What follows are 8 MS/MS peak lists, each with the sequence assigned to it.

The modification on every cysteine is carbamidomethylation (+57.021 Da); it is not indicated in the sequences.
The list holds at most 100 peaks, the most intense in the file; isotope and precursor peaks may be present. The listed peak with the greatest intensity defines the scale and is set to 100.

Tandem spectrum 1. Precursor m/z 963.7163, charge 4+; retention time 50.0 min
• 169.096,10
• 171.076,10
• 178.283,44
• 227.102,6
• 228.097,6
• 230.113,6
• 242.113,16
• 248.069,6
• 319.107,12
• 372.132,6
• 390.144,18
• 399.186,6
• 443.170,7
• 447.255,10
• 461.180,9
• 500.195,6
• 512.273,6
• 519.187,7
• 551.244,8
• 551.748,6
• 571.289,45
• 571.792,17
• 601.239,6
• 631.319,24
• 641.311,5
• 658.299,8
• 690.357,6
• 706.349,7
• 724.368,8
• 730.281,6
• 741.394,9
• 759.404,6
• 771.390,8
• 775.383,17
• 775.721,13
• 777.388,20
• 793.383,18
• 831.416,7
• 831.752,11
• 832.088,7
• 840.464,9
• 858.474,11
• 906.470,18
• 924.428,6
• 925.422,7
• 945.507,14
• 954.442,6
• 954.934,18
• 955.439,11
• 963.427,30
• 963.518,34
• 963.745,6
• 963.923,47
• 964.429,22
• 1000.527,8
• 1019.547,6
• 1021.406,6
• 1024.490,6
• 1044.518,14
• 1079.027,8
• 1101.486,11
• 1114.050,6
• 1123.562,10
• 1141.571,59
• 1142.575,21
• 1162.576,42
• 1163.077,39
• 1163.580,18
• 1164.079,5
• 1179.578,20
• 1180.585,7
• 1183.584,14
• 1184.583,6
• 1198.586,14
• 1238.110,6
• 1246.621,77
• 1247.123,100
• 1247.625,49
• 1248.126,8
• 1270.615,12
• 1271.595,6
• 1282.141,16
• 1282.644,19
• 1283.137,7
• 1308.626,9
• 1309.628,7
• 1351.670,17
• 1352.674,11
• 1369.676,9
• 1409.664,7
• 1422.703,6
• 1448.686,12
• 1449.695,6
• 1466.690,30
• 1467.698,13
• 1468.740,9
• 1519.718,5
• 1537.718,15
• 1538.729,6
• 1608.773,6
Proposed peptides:
1. STAPETAIECTQAPAPASEDEKVVVEPPEGEEKVEK	probable
Elemental formula: C163H263N41O64S
Precursor mass error: +1.4 ppm
Species: Homo sapiens
Fragment assignments:
| m/z | ion |
|---|---|
| 169.096 | int AP |
| 171.076 | b2-H2O |
| 227.102 | int PE |
| 230.113 | int TQ |
| 242.113 | b3-H2O |
| 372.132 | int CTQ-H2O |
| 390.144 | int CTQ |
| 399.186 | int TAPE |
| 461.180 | int CTQA |
| 500.195 | int PASED |
| 512.273 | int PETAI |
| 519.187 | int ECTQ |
| 571.289 | y10^2+ |
| 571.792 | y10^2+ iso1 |
| 641.311 | int PETAIE |
| 658.299 | b7 |
| 771.390 | b8 |
| 775.383 | y21^3+ |
| 775.721 | y21^3+ iso1 |
| 831.416 | y23^3+ |
| 831.752 | y23^3+ iso1 |
| 832.088 | y23^3+ iso2 |
| 1044.518 | y9 |
| 1114.050 | y20^2+ |
| 1123.562 | y10-H2O |
| 1141.571 | y10 |
| 1142.575 | y10 iso1 |
| 1162.576 | y21^2+ |
| 1163.077 | y21^2+ iso1 |
| 1163.580 | y21^2+ iso2 |
| 1164.079 | y21^2+ iso3 |
| 1238.110 | y23-NH3^2+ |
| 1246.621 | y23^2+ |
| 1247.123 | y23^2+ iso1 |
| 1247.625 | y23^2+ iso2 |
| 1248.126 | y23^2+ iso3 |
| 1270.615 | y11 |
| 1282.141 | y24^2+ |
| 1282.644 | y24^2+ iso1 |
| 1283.137 | y24^2+ iso2 |
| 1351.670 | y12-H2O |
| 1352.674 | y12-H2O iso1 |
| 1369.676 | y12 |
| 1468.740 | y13 |
| 1537.718 | b30-NH3^2+ |

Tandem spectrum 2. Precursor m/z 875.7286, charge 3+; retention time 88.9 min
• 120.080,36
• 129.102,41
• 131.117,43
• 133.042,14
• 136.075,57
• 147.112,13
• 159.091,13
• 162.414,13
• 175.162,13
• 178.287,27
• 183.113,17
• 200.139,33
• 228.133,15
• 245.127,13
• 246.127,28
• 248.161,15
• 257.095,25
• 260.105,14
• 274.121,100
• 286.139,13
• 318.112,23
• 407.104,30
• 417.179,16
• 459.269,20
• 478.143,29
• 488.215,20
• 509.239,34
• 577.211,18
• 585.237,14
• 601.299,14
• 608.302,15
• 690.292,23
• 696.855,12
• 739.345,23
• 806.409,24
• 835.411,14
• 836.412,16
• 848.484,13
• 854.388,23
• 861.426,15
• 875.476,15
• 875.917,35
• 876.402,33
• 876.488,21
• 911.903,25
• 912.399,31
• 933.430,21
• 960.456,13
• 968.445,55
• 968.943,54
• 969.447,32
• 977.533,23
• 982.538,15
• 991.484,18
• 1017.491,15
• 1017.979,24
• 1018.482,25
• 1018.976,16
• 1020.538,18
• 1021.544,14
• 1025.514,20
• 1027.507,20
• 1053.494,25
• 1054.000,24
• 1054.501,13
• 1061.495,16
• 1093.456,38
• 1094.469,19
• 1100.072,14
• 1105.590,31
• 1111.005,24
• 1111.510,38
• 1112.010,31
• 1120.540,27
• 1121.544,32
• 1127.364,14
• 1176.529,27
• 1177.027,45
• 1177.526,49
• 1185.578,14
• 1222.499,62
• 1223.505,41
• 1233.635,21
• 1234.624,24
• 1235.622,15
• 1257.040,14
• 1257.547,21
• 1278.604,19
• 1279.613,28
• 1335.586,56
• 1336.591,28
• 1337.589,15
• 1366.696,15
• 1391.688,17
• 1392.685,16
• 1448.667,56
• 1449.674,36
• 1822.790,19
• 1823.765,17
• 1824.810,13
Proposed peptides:
1. ICMDAVIDCVLLECGHMVTCTK	secure
Elemental formula: C107H181N29O35S6
Precursor mass error: +1.5 ppm
Species: Homo sapiens
Fragment assignments:
| m/z | ion |
|---|---|
| 129.102 | y1-H2O |
| 133.042 | C(cam) immonium |
| 147.112 | y1 |
| 246.127 | a2 |
| 248.161 | y2 |
| 274.121 | b2 |
| 286.139 | int DAV |
| 318.112 | int MDA |
| 407.104 | int CMD |
| 417.179 | int MDAV |
| 478.143 | int CMDA |
| 488.215 | int VIDC |
| 509.239 | y4 |
| 608.302 | y5 |
| 690.292 | b6 |
| 739.345 | y6 |
| 854.388 | y14^2+ |
| 911.903 | y15^2+ |
| 912.399 | y15^2+ iso1 |
| 933.430 | y8 |
| 968.445 | y16^2+ |
| 968.943 | y16^2+ iso1 |
| 969.447 | y16^2+ iso2 |
| 1017.979 | y17^2+ |
| 1018.482 | y17^2+ iso1 |
| 1018.976 | y17^2+ iso2 |
| 1053.494 | y18^2+ |
| 1054.000 | y18^2+ iso1 |
| 1054.501 | y18^2+ iso2 |
| 1093.456 | y9 |
| 1094.469 | y9 iso1 |
| 1111.005 | y19^2+ |
| 1111.510 | y19^2+ iso1 |
| 1112.010 | y19^2+ iso2 |
| 1176.529 | y20^2+ |
| 1177.027 | y20^2+ iso1 |
| 1177.526 | y20^2+ iso2 |
| 1222.499 | y10 |
| 1223.505 | y10 iso1 |
| 1335.586 | y11 |
| 1336.591 | y11 iso1 |
| 1337.589 | y11 iso2 |
| 1448.667 | y12 |
| 1449.674 | y12 iso1 |
| 1822.790 | y15 |

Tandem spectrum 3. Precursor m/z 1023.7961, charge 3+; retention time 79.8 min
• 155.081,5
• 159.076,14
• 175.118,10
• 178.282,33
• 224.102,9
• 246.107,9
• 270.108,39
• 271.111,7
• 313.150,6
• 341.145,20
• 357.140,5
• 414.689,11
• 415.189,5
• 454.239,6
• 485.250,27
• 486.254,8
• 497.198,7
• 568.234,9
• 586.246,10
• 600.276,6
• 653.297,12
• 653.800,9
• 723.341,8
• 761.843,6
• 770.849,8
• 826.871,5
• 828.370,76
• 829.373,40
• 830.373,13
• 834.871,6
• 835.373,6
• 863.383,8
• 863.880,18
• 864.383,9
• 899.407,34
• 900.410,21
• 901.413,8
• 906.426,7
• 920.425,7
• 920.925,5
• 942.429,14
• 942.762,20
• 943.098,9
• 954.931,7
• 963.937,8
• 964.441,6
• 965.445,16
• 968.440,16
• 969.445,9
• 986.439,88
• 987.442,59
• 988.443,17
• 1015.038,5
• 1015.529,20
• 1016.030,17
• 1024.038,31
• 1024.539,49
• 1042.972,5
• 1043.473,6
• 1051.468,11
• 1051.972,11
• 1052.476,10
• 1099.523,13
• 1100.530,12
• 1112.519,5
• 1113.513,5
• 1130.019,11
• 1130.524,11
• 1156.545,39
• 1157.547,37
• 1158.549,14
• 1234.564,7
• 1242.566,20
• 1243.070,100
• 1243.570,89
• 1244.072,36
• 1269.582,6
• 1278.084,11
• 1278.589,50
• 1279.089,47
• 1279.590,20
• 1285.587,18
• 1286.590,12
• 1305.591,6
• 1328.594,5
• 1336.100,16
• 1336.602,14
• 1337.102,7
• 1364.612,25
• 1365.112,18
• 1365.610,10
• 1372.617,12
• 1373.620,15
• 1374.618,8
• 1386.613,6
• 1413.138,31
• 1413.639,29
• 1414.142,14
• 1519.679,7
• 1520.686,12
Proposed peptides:
1. TGSPGDAPERPPLCDFSEGLSAPMDFYR	secure
Elemental formula: C133H197N35O45S2
Precursor mass error: +0.7 ppm
Species: Homo sapiens
Fragment assignments:
| m/z | ion |
|---|---|
| 155.081 | int PG |
| 159.076 | b2 |
| 175.118 | y1 |
| 246.107 | b3 |
| 270.108 | int PGD |
| 271.111 | int PGD iso1 |
| 341.145 | int PGDA |
| 357.140 | int SPGD |
| 414.689 | y6^2+ |
| 415.189 | y6^2+ iso1 |
| 454.239 | int APER |
| 485.250 | y3 |
| 486.254 | y3 iso1 |
| 497.198 | b6-H2O |
| 568.234 | b7-H2O |
| 586.246 | b7 |
| 600.276 | y4 |
| 828.370 | y6 |
| 829.373 | y6 iso1 |
| 830.373 | y6 iso2 |
| 899.407 | y7 |
| 900.410 | y7 iso1 |
| 901.413 | y7 iso2 |
| 968.440 | b10 |
| 969.445 | b10 iso1 |
| 986.439 | y8 |
| 987.442 | y8 iso1 |
| 988.443 | y8 iso2 |
| 1051.468 | y18^2+ |
| 1051.972 | y18^2+ iso1 |
| 1052.476 | y18^2+ iso2 |
| 1099.523 | y9 |
| 1100.530 | y9 iso1 |
| 1156.545 | y10 |
| 1157.547 | y10 iso1 |
| 1158.549 | y10 iso2 |
| 1242.566 | y21^2+ |
| 1269.582 | y22-NH3^2+ |
| 1278.084 | y22^2+ |
| 1285.587 | y11 |
| 1286.590 | y11 iso1 |
| 1372.617 | y12 |
| 1373.620 | y12 iso1 |
| 1374.618 | y12 iso2 |
| 1519.679 | y13 |
| 1520.686 | y13 iso1 |

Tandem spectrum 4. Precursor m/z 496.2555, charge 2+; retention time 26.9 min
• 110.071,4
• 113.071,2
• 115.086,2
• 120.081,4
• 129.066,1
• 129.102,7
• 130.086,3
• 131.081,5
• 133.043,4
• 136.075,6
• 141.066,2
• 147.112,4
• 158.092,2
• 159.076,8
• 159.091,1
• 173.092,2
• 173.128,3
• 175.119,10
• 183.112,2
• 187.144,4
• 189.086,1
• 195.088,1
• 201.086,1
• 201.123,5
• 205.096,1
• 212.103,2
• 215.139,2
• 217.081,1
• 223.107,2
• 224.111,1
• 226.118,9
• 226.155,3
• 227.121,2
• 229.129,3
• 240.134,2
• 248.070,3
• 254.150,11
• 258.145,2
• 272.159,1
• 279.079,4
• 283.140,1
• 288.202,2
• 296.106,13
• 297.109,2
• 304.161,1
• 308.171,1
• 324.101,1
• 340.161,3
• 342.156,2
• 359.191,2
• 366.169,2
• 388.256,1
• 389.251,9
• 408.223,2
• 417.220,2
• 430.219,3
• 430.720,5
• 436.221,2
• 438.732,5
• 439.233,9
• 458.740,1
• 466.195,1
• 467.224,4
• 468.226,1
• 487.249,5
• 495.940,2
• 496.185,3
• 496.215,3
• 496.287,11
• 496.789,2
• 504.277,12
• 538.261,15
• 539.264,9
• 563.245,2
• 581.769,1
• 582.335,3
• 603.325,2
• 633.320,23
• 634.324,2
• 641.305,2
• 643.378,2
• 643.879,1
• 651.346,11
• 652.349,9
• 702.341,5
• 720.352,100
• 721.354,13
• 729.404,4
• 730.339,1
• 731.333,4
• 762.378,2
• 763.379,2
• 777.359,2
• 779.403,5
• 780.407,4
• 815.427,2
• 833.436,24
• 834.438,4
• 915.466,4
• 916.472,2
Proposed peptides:
1. GTISEDTIR	secure
Elemental formula: C40H70N12O17
Precursor mass error: -1.8 ppm
Fragment assignments:
| m/z | ion |
|---|---|
| 131.081 | a2 |
| 141.066 | b2-H2O |
| 158.092 | y1-NH3 |
| 159.076 | b2 |
| 173.128 | int IS-CO |
| 175.119 | y1 |
| 183.112 | int IS-H2O |
| 187.144 | int TI-CO |
| 189.086 | int SE-CO |
| 201.123 | int IS |
| 215.139 | int TI |
| 217.081 | int SE |
| 254.150 | b3-H2O |
| 272.159 | b3 |
| 288.202 | y2 |
| 359.191 | b4 |
| 389.251 | y3 |
| 417.220 | y7^2+ |
| 458.740 | y8-H2O^2+ |
| 487.249 | prec-H2O^2+ |
| 504.277 | y4 |
| 633.320 | y5 |
| 634.324 | y5 iso1 |
| 702.341 | y6-H2O |
| 720.352 | y6 |
| 721.354 | y6 iso1 |
| 815.427 | y7-H2O |
| 833.436 | y7 |
| 834.438 | y7 iso1 |

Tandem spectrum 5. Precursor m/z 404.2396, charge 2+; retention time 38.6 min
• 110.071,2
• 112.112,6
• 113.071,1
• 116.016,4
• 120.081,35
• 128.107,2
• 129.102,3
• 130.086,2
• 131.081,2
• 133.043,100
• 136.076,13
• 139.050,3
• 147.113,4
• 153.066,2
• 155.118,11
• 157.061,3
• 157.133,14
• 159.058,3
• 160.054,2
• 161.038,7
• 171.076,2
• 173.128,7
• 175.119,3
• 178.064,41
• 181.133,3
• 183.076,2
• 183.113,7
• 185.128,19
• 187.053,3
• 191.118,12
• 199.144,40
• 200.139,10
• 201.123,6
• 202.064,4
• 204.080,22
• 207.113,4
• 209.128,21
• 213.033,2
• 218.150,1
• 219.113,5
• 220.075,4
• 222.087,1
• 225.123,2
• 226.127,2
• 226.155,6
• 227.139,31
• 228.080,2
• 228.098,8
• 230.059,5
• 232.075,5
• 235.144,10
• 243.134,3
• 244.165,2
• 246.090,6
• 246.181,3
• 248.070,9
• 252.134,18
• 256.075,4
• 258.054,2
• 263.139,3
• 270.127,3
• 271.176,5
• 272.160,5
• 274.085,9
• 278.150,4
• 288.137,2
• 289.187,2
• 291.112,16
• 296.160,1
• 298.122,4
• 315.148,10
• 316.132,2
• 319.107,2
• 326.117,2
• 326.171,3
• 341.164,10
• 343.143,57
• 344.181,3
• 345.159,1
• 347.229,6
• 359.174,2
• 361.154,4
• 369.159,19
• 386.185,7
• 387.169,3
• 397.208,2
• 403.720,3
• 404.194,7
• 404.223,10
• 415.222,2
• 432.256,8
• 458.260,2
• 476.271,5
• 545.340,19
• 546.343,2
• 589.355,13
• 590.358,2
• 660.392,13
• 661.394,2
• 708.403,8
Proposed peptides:
1. VYLSGLR	probable
Elemental formula: C37H62N10O10
Precursor mass error: -0.5 ppm
Species: Homo sapiens
Fragment assignments:
| m/z | ion |
|---|---|
| 136.076 | Y immonium |
| 175.119 | y1 |
| 235.144 | a2 |
| 263.139 | b2 |
| 271.176 | y2-NH3 |
| 432.256 | y4 |
| 545.340 | y5 |
| 546.343 | y5 iso1 |
| 708.403 | y6 |

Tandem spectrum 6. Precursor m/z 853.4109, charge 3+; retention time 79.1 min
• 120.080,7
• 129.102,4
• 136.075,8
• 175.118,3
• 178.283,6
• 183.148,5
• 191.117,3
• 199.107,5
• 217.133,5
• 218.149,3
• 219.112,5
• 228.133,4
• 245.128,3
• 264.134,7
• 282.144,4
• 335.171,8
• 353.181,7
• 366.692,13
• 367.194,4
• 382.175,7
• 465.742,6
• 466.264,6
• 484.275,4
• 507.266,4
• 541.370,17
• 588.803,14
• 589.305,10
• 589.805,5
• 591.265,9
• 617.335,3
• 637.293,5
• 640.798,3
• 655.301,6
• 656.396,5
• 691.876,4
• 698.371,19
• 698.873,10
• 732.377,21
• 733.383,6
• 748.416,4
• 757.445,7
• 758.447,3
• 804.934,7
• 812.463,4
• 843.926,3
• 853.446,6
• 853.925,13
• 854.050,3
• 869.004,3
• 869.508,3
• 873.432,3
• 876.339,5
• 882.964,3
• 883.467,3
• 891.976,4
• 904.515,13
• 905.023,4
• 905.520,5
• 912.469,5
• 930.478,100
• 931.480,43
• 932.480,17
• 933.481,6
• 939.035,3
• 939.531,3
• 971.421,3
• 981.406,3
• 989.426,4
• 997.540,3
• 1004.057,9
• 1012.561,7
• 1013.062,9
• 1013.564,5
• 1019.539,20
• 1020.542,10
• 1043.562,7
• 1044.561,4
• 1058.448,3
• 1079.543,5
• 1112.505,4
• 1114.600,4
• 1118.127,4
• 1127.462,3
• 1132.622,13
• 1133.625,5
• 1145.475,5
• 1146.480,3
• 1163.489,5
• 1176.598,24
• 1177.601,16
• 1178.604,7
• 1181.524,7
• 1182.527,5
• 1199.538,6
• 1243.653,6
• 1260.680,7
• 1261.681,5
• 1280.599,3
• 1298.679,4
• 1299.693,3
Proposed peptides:
1. FAYYTDDLSSPPSALPTPQFGQR	secure
Elemental formula: C117H168N28O37
Precursor mass error: -0.6 ppm
Species: Homo sapiens
Fragment assignments:
| m/z | ion |
|---|---|
| 120.080 | F immonium |
| 136.075 | Y immonium |
| 175.118 | y1 |
| 191.117 | a2 |
| 199.107 | int PT |
| 219.112 | b2 |
| 264.134 | int SPP-H2O |
| 282.144 | int SPP |
| 353.181 | int PPSA |
| 366.692 | y6^2+ |
| 367.194 | y6^2+ iso1 |
| 382.175 | b3 |
| 465.742 | y8^2+ |
| 466.264 | int PPSAL |
| 507.266 | y4 |
| 698.371 | y13^2+ |
| 698.873 | y13^2+ iso1 |
| 732.377 | y6 |
| 733.383 | y6 iso1 |
| 876.339 | b7 |
| 912.469 | y8-H2O |
| 930.478 | y8 |
| 931.480 | y8 iso1 |
| 932.480 | y8 iso2 |
| 933.481 | y8 iso3 |
| 971.421 | b8-H2O |
| 989.426 | b8 |
| 1043.562 | y9 |
| 1044.561 | y9 iso1 |
| 1058.448 | b9-H2O |
| 1114.600 | y10 |
| 1145.475 | b10-H2O |
| 1146.480 | b10-H2O iso1 |
| 1163.489 | b10 |
| 1298.679 | y12 |
| 1299.693 | y12 iso1 |

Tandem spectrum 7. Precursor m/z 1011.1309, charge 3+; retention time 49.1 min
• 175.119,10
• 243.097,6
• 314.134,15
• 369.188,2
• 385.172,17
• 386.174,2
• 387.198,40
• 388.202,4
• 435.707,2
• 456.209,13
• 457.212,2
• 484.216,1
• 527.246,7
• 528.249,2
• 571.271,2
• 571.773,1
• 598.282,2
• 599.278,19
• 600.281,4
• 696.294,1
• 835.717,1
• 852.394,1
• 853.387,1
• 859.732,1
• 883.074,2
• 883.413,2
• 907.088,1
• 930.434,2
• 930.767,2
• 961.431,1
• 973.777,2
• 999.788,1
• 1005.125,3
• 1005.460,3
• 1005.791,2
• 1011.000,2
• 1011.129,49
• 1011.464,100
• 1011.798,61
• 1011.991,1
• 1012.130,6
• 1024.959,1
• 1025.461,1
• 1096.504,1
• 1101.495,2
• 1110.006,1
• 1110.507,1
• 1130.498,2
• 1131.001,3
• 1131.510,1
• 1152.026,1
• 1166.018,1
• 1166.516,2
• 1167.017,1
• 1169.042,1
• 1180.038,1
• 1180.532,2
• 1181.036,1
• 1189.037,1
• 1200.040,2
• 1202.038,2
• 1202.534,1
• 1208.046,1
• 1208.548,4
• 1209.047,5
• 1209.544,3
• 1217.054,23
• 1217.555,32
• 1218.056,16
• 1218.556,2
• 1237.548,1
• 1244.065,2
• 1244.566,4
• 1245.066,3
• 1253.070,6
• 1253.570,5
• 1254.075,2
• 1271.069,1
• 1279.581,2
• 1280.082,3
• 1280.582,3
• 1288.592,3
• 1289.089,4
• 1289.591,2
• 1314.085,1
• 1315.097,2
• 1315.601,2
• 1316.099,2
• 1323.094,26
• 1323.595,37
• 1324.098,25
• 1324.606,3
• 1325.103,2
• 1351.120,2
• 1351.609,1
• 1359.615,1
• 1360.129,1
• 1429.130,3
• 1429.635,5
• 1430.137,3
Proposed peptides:
1. [Acetyl]-AEAAAAAGGTGLGAGASYGSAADRDRDPDPDR	secure
Elemental formula: C122H191N41O50
Precursor mass error: +1.5 ppm
Species: Homo sapiens
Fragment assignments:
| m/z | ion |
|---|---|
| 175.119 | y1 |
| 243.097 | b2 |
| 314.134 | b3 |
| 369.188 | y3-H2O |
| 385.172 | b4 |
| 386.174 | b4 iso1 |
| 387.198 | y3 |
| 388.202 | y3 iso1 |
| 435.707 | y7^2+ |
| 456.209 | b5 |
| 457.212 | b5 iso1 |
| 484.216 | y4-H2O |
| 527.246 | b6 |
| 528.249 | b6 iso1 |
| 571.271 | y9^2+ |
| 571.773 | y9^2+ iso1 |
| 598.282 | b7 |
| 599.278 | y5 |
| 600.281 | y5 iso1 |
| 696.294 | y6-H2O |
| 853.387 | y15^2+ |
| 930.434 | y30^3+ |
| 930.767 | y30^3+ iso1 |
| 1005.125 | prec-H2O^3+ |
| 1005.460 | prec-H2O^3+ iso1 |
| 1005.791 | prec-H2O^3+ iso2 |
| 1011.129 | prec^3+ |
| 1011.464 | prec^3+ iso1 |
| 1011.798 | prec^3+ iso2 |
| 1012.130 | prec^3+ iso3 |
| 1024.959 | y20^2+ |
| 1025.461 | y20^2+ iso1 |
| 1101.495 | y22-NH3^2+ |
| 1110.006 | y22^2+ |
| 1110.507 | y22^2+ iso1 |
| 1152.026 | y23-NH3^2+ |
| 1180.038 | y24-H2O^2+ |
| 1180.532 | y24-NH3^2+ |
| 1181.036 | y24-NH3^2+ iso1 |
| 1189.037 | y24^2+ |
| 1208.046 | b27-H2O^2+ |
| 1208.548 | b27-NH3^2+ |
| 1209.047 | b27-NH3^2+ iso1 |
| 1209.544 | b27-NH3^2+ iso2 |
| 1217.054 | b27^2+ |
| 1217.555 | b27^2+ iso1 |
| 1218.056 | b27^2+ iso2 |
| 1218.556 | b27^2+ iso3 |
| 1244.065 | y26-H2O^2+ |
| 1244.566 | y26-NH3^2+ |
| 1245.066 | y26-NH3^2+ iso1 |
| 1253.070 | y26^2+ |
| 1253.570 | y26^2+ iso1 |
| 1254.075 | y26^2+ iso2 |
| 1279.581 | y27-H2O^2+ |
| 1280.082 | y27-H2O^2+ iso1 |
| 1280.582 | y27-H2O^2+ iso2 |
| 1288.592 | y27^2+ |
| 1289.089 | y27^2+ iso1 |
| 1289.591 | y27^2+ iso2 |
| 1314.085 | b29-H2O^2+ |
| 1315.097 | y28-H2O^2+ |
| 1315.601 | y28-H2O^2+ iso1 |
| 1316.099 | y28-H2O^2+ iso2 |
| 1323.094 | b29^2+ |
| 1323.595 | b29^2+ iso1 |
| 1324.098 | b29^2+ iso2 |
| 1324.606 | b29^2+ iso3 |
| 1351.120 | y29-NH3^2+ |
| 1359.615 | y29^2+ |
| 1429.130 | b31^2+ |
| 1429.635 | b31^2+ iso1 |
| 1430.137 | b31^2+ iso2 |

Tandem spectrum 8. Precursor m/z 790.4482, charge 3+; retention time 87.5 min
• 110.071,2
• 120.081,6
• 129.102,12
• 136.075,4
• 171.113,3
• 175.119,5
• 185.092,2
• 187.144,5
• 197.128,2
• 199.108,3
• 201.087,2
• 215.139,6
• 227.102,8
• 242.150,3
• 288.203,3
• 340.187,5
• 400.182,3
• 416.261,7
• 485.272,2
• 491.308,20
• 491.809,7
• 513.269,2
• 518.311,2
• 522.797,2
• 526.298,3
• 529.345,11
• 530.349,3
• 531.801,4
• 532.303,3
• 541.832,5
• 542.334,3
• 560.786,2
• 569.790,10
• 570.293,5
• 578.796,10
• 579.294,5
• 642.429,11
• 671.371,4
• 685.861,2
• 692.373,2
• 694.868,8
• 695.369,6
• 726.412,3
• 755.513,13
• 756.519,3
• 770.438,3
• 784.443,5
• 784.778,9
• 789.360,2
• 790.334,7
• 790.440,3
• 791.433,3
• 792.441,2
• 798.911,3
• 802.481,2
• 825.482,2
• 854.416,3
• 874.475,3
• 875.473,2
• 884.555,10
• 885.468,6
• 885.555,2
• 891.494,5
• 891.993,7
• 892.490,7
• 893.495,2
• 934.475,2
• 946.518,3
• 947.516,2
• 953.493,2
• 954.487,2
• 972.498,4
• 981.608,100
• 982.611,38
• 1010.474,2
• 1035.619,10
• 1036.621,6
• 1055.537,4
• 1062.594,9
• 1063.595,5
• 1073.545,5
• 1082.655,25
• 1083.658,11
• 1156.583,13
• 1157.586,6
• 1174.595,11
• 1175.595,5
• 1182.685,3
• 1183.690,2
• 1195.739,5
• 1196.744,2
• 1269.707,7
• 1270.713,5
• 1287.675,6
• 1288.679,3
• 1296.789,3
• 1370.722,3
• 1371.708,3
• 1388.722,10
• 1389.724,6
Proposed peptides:
1. KLGSLGDVDSTTLTPELLLQIR	secure
Elemental formula: C104H181N27O35
Precursor mass error: +0.6 ppm
Species: Homo sapiens
Fragment assignments:
| m/z | ion |
|---|---|
| 171.113 | int LG |
| 175.119 | y1 |
| 187.144 | int TL-CO |
| 197.128 | int TL-H2O |
| 199.108 | int TP |
| 215.139 | int TL |
| 227.102 | int PE |
| 242.150 | int LQ |
| 288.203 | y2 |
| 340.187 | int PEL |
| 416.261 | y3 |
| 491.308 | y8^2+ |
| 491.809 | y8^2+ iso1 |
| 529.345 | y4 |
| 530.349 | y4 iso1 |
| 541.832 | y9^2+ |
| 542.334 | y9^2+ iso1 |
| 578.796 | b12-H2O^2+ |
| 579.294 | b12-H2O^2+ iso1 |
| 642.429 | y5 |
| 671.371 | b7 |
| 685.861 | b14-H2O^2+ |
| 694.868 | b14^2+ |
| 695.369 | b14^2+ iso1 |
| 755.513 | y6 |
| 756.519 | y6 iso1 |
| 770.438 | b8 |
| 784.443 | prec-H2O^3+ |
| 784.778 | prec-NH3^3+ |
| 798.911 | b16-H2O^2+ |
| 884.555 | y7 |
| 885.468 | b9 |
| 885.555 | y7 iso1 |
| 954.487 | b10-H2O |
| 972.498 | b10 |
| 981.608 | y8 |
| 982.611 | y8 iso1 |
| 1055.537 | b11-H2O |
| 1073.545 | b11 |
| 1082.655 | y9 |
| 1083.658 | y9 iso1 |
| 1156.583 | b12-H2O |
| 1157.586 | b12-H2O iso1 |
| 1174.595 | b12 |
| 1175.595 | b12 iso1 |
| 1195.739 | y10 |
| 1196.744 | y10 iso1 |
| 1287.675 | b13 |
| 1288.679 | b13 iso1 |
| 1296.789 | y11 |
| 1370.722 | b14-H2O |
| 1371.708 | b14-NH3 |
| 1388.722 | b14 |
| 1389.724 | b14 iso1 |

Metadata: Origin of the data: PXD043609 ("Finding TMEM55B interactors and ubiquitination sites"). The sample comes from Homo sapiens. The study asks how the lysosomal protein TMEM55B coordinates cellular responses to oxidative stress. GFP-tagged TMEM55B (wild type or the PPXY-motif mutant P66A) was immunoprecipitated from U2OS cells treated with or without sodium arsenite, and the interactors and ubiquitination sites of TMEM55B were identified by mass spectrometry. Conditions of this sample: strain: U2OS; material: cells; genotype: overexpression of TMEM55B-GFP; extract: GFP immunoprecipitation, gel bands. Protease: trypsin. The fragmentation method was HCD, and the measurements were made on Orbitrap Fusion Lumos.